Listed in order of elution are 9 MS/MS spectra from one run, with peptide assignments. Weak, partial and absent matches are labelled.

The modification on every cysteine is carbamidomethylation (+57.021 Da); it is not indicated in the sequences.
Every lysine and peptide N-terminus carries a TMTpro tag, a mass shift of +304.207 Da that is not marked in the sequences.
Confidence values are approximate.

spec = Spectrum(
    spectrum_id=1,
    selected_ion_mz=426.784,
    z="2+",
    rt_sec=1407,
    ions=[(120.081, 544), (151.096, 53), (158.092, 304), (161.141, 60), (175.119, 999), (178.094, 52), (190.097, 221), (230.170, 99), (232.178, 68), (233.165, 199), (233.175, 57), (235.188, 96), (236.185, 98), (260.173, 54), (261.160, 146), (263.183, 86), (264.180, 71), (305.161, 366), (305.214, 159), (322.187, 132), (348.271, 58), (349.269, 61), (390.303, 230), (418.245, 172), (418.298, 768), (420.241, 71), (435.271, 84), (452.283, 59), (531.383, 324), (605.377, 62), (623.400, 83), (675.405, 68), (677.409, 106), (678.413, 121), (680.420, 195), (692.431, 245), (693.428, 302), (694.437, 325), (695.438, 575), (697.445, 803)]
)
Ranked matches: no reliable match

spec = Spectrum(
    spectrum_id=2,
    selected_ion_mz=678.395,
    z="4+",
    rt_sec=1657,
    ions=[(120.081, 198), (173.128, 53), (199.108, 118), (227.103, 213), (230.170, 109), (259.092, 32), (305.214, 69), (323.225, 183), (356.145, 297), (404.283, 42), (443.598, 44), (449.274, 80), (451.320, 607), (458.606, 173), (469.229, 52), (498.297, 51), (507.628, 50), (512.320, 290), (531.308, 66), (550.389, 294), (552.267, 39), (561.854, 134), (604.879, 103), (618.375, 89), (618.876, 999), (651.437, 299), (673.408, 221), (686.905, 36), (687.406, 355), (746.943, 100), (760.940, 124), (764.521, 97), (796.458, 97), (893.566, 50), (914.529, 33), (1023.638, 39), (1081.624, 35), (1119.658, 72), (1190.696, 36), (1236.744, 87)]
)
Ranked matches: none found

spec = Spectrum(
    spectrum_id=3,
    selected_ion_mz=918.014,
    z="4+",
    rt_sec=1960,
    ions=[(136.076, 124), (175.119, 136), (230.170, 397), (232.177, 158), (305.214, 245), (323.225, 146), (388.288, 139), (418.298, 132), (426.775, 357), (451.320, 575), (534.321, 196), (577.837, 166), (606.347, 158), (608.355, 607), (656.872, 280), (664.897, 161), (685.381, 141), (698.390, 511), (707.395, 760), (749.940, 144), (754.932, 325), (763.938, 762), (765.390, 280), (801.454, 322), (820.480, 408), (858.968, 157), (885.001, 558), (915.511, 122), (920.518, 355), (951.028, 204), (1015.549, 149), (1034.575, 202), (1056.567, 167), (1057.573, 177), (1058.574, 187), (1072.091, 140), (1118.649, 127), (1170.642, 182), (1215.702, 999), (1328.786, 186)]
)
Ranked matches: no reliable match

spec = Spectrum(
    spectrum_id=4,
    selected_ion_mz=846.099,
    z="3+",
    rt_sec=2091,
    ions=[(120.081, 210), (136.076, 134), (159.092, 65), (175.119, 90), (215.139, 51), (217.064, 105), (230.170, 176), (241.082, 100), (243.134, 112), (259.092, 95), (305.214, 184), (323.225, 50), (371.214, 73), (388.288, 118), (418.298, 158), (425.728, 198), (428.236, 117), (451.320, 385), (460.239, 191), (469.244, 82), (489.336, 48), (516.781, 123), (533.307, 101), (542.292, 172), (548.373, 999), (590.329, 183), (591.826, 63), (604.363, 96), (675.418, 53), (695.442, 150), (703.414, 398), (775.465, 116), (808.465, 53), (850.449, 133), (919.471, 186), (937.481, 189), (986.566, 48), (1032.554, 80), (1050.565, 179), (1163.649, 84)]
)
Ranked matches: not identified

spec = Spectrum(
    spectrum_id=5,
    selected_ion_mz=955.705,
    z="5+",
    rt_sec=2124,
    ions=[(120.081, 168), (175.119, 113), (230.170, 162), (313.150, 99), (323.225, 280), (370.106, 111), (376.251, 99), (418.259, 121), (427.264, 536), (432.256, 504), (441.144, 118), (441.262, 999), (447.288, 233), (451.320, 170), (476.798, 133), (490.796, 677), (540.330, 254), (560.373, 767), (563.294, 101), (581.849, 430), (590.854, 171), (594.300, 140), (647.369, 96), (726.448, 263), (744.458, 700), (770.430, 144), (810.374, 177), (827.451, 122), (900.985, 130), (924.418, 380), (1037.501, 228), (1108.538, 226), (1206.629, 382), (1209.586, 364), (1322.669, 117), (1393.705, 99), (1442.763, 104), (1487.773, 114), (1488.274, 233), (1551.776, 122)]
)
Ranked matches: no peptide assigned

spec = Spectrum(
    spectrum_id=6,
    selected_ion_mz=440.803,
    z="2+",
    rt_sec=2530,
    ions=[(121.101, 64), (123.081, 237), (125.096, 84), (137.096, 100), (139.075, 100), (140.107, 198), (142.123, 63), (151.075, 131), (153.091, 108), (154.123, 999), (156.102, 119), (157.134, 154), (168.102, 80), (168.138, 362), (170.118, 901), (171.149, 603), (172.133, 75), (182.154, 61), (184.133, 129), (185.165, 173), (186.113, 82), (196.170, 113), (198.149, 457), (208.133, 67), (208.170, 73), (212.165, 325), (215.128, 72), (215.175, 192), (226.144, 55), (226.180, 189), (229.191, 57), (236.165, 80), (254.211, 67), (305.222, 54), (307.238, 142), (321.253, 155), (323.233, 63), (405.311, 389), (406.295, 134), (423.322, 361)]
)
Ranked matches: no confident match

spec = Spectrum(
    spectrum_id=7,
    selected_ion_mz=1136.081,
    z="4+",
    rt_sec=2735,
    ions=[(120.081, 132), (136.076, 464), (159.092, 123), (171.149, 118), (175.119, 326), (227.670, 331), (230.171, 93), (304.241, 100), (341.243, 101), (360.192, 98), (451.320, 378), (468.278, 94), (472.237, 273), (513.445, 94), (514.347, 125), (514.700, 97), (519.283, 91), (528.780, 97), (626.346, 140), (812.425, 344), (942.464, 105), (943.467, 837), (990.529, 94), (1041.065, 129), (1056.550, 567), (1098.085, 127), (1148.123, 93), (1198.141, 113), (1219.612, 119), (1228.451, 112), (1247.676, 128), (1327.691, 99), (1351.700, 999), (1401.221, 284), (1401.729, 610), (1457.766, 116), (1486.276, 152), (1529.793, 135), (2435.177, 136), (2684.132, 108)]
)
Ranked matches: unidentified

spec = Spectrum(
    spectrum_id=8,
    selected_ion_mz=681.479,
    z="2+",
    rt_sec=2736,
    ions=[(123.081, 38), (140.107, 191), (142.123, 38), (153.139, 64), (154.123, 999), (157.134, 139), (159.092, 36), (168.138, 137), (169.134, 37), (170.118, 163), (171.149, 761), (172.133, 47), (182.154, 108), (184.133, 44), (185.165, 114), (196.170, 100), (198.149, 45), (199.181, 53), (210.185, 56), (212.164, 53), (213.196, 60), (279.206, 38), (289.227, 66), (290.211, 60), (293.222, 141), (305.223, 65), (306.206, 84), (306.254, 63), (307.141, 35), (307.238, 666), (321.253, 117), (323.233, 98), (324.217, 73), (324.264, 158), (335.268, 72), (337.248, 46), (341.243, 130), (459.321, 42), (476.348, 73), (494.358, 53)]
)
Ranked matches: no reliable match

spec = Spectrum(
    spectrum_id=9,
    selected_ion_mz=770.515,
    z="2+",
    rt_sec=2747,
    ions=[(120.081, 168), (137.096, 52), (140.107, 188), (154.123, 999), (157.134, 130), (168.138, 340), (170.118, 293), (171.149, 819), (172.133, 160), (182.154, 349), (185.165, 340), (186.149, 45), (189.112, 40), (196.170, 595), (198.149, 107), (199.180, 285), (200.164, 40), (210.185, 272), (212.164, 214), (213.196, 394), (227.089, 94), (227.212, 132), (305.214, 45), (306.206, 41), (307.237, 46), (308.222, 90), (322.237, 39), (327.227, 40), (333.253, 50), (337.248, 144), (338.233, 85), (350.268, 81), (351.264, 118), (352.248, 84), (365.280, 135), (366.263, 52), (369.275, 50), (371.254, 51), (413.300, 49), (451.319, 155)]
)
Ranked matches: unassigned

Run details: The sample material stems from Mus musculus. The study asks how the cardiomyopathy-causing Actn2 p.Met228Thr missense variant affects the developing heart, using homozygous mouse embryos, which die before birth. Ventricles from wild-type and homozygous E15.5 embryos (6 per group) were compared by TMT-labelled quantitative proteomics, multiplexed in a single run. Protein cleavage by trypsin. Acquisition was done on Q Exactive HF.